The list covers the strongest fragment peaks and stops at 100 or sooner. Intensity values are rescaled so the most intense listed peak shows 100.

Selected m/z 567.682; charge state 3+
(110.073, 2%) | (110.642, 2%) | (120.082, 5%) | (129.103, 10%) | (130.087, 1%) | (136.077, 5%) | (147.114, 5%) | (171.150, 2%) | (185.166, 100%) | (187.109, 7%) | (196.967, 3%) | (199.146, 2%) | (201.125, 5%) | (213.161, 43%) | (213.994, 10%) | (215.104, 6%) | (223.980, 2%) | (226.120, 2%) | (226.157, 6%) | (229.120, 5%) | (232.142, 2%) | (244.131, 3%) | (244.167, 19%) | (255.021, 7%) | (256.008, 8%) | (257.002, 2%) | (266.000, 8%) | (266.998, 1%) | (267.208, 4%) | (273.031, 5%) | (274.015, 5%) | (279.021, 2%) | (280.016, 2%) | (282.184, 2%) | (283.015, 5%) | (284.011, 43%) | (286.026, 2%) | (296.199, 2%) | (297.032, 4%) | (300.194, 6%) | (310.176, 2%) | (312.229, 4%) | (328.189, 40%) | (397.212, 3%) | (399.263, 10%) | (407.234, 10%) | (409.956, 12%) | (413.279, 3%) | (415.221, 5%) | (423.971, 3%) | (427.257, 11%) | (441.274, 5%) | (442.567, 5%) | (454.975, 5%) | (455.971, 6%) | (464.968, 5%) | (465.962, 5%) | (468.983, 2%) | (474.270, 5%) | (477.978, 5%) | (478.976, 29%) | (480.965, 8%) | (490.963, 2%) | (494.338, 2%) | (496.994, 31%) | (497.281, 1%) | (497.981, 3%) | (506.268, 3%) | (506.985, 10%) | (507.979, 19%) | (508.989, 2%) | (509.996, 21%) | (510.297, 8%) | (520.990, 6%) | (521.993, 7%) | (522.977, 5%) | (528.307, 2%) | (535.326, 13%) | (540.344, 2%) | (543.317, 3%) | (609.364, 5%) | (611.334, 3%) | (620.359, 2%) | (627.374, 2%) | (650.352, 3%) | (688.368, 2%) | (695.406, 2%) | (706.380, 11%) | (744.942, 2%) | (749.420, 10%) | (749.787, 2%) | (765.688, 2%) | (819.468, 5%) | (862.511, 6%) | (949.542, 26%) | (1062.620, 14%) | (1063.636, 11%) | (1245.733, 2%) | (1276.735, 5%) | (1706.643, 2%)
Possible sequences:
1. LVVLDVISLVDKYPK: 0.99
Formula: C81H137N17O22 | Monoisotopic mass: 1700.0124 Da | Share of listed intensity explained: 46% | Bonds covered: 13 of 14 | From protein: Ketohexokinase (KHK, P50053) | Residues: 11-25 | Species: Homo sapiens | Measured neutral mass: 1700.024 Da
Peak assignments: y1 147.114 | y2 244.167 | y3 407.234 | y4 535.326 | y5 650.352 | y6 749.420 | y7 862.511 | y8 949.542 | y9 1062.620 | y11 1276.735 | y12²⁺ 695.406 | y13²⁺ 744.942 | b2 213.161 | b3 312.229 | b5 540.344 | y1-H2O 129.103 | y1-NH3 130.087 | y2-H2O 226.157 | a2 185.166 | VIS-H2O internal 282.184 | VIS internal 300.194 | VLD internal 328.189 | VISL internal 413.279 | DVIS internal 415.221 | VVLD internal 427.257 | LDVI internal 441.274 | VDKY internal 506.268 | immonium Y 136.077

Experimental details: Sample species: Homo sapiens. MS/MS fragmentation: HCD.